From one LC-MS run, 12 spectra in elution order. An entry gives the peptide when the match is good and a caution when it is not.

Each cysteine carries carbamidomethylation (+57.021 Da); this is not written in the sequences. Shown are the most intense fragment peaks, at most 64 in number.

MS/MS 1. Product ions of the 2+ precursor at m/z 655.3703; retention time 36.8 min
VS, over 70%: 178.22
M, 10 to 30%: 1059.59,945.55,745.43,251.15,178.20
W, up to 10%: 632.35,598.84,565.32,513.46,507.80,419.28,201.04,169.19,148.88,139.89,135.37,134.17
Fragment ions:
  632.35 y5
  745.43 y6
  945.55 y8
  1059.59 y9
  251.15 b2
  565.32 b5
Candidates:
#1 LHNSLIGTK(+114.04)GR, 0.90
Mass error: -0.1 ppm
Protein: Vigilin (HDLBP, Q00341)

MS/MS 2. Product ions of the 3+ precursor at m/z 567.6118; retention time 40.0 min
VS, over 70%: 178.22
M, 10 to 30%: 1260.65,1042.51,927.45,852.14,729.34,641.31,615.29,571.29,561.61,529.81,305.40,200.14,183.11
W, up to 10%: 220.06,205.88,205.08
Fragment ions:
  615.29 y5
  729.34 y6
  1042.51 y8
  571.29 y9++
  641.31 b6-H2O
  200.14 a2
  561.61 prec-H2O+++
Candidates:
#1 QVSNMVAK(+114.04)NAEMHK, 0.90
Mass error: +0.1 ppm
Protein: DNA-dependent protein kinase catalytic subunit (PRKDC, P78527)

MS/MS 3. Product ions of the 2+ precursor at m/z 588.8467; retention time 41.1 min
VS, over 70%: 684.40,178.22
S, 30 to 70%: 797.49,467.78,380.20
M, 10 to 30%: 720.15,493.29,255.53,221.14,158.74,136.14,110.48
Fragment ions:
  684.40 y6
  797.49 y7
  467.78 y8++
  380.20 b2
  493.29 b3
Candidates:
#1 K(+114.04)HIGPLLER, 0.90
Mass error: +1.2 ppm
Protein: Dynein axonemal assembly factor 5 (DNAAF5, Q86Y56)

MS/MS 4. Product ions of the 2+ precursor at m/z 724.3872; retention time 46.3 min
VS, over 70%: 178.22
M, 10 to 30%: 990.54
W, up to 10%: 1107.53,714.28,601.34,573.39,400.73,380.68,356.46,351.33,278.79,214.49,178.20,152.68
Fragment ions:
  601.34 y5
  990.54 y7
Candidates:
#1 ITGDAFK(+114.04)VQQAR, 0.60

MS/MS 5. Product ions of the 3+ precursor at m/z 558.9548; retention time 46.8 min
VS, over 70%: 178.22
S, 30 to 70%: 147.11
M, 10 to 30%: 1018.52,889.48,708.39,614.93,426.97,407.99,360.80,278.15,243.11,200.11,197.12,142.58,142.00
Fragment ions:
  147.11 y1
  278.15 y2
  889.48 y7
  1018.52 y8
  243.11 b2
Candidates:
#1 NQATK(+114.04)EQQELLMK, 0.90
Mass error: +1.1 ppm
Protein: WD repeat and HMG-box DNA-binding protein 1 (WDHD1, O75717)

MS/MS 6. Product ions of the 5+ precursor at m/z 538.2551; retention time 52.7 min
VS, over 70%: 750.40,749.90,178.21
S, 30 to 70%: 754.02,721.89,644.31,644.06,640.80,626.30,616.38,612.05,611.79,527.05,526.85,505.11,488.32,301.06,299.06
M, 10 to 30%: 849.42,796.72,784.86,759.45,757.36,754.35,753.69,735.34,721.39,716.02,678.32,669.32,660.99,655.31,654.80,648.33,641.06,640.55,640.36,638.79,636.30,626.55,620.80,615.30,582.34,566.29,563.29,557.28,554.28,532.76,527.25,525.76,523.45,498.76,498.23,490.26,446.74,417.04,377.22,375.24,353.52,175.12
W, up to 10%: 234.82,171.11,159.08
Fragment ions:
  175.12 y1
  375.24 y3
  488.32 y4
  616.38 y5
  377.22 y6++
  498.76 y8++
  563.29 y9++
  620.80 y10++
  735.34 y12++
  784.86 y13++
  566.29 y14+++
  615.30 y15+++
  660.99 y16+++
  753.69 y18+++
  490.26 y8-NH3++
  554.28 y9-H2O++
  611.79 y10-H2O++
  669.32 y11-NH3++
  159.08 a2
  754.02 y18+++ iso1
Candidates:
#1 ADK(+114.04)DYHFKVDNDENEHQLSLR, 0.70
#2 ADKDYHFK(+114.04)VDNDENEHQLSLR, 0.30
The fragments leave the site open.
Protein: Nucleophosmin (NPM1, P06748)

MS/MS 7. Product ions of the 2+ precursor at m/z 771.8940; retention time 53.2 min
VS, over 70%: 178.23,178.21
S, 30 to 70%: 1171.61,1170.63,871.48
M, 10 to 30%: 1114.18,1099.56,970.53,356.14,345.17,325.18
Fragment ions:
  871.48 y6
  970.53 y7
  1170.63 y9
  345.17 a2
Candidates:
#1 WWAEVQQTPK(+114.04)R, 0.90
Mass error: -0.3 ppm
Protein: Huntingtin (HTT, P42858)

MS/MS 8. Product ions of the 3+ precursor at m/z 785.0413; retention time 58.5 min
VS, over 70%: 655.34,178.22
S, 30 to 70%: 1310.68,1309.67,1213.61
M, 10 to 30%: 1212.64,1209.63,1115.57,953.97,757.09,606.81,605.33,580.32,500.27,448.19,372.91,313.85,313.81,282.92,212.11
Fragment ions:
  580.32 y3
  1115.57 y7
  1212.64 y8
  606.81 y8++
  1309.67 y9
  655.34 y9++
  448.19 b4
  1310.68 y9 iso1
Candidates:
#1 ATQM(+15.99)PEGGQGAPPMYQLYK(+114.04)R, 0.90
Mass error: +1.3 ppm
Protein: DNA-dependent protein kinase catalytic subunit (PRKDC, P78527)

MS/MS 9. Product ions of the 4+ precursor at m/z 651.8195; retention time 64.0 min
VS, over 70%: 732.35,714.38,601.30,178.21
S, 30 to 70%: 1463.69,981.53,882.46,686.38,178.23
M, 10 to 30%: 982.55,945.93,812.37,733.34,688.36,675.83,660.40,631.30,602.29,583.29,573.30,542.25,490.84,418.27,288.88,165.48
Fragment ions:
  418.27 y4
  660.40 y5
  1463.69 y12
  732.35 y12++
  812.37 y13++
  945.93 y16++
  601.30 b5
  714.38 b6
  882.46 b8
  981.53 b9
  631.30 y10-H2O++
  583.29 b5-H2O
  573.30 a5
  686.38 a6
Candidates:
#1 REVESLPAVCPSDGCTWK(+114.04)GTLK, 0.90
Mass error: +0.6 ppm
Protein: TNF receptor-associated factor 2 (TRAF2, Q12933)

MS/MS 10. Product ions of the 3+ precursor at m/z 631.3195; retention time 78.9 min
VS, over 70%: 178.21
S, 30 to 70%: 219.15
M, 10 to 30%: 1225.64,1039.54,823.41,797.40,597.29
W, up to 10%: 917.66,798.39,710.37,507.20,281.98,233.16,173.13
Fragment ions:
  597.29 y5
  710.37 y6
  797.40 y7
  1039.54 y8
  1225.64 y10
  823.41 y14++
  219.15 a2
Candidates:
#1 FVFGSESVK(+114.04)SIFSSEK, 0.90
Mass error: +0.2 ppm
Protein: E3 SUMO-protein ligase RanBP2 (RANBP2, P49792)

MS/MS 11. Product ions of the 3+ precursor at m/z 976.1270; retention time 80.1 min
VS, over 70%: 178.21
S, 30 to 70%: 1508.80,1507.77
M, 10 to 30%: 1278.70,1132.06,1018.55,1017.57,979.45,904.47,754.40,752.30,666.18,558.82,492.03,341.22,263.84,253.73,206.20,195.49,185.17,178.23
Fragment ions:
  904.47 y7
  1017.57 y8
  558.82 y9++
  1507.77 y12
  341.22 b3
  754.40 b7
  185.17 a2
Candidates:
#1 VLQQGDISECCEPYMVLK(+114.04)EVDTAK, 0.85
Mass error: +1.1 ppm
Protein: Dedicator of cytokinesis protein 6 (DOCK6, Q96HP0)

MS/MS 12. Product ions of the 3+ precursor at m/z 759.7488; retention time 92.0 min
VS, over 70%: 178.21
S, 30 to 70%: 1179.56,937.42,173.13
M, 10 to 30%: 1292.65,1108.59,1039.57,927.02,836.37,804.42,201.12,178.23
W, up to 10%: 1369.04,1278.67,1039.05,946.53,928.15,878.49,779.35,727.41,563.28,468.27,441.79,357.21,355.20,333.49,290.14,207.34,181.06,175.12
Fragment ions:
  175.12 y1
  290.14 y2
  563.28 y5
  779.35 y7
  836.37 y8
  937.42 y9
  1179.56 y10
  1292.65 y11
  804.42 y14++
  1039.05 y19++
  201.12 b2
  355.20 b4-H2O
  173.13 a2
  357.21 int. ATLA
Candidates:
#1 SIATLAITTLLK(+114.04)TGSESSVDR, 0.99
Mass error: +1.0 ppm
Protein: Coatomer subunit gamma-2 (COPG2, Q9UBF2)

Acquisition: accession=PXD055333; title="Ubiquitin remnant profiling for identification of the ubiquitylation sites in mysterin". The biological source of the sample is Homo sapiens. The sample: strain: HEK293T; material: cells; genotype: mysterin RING finger mutant (H4014N) overexpression; extract: K-ε-GG ubiquitin remnant peptide enrichment. The protease used was trypsin. Instrument and fragmentation method: Orbitrap Fusion Lumos, HCD.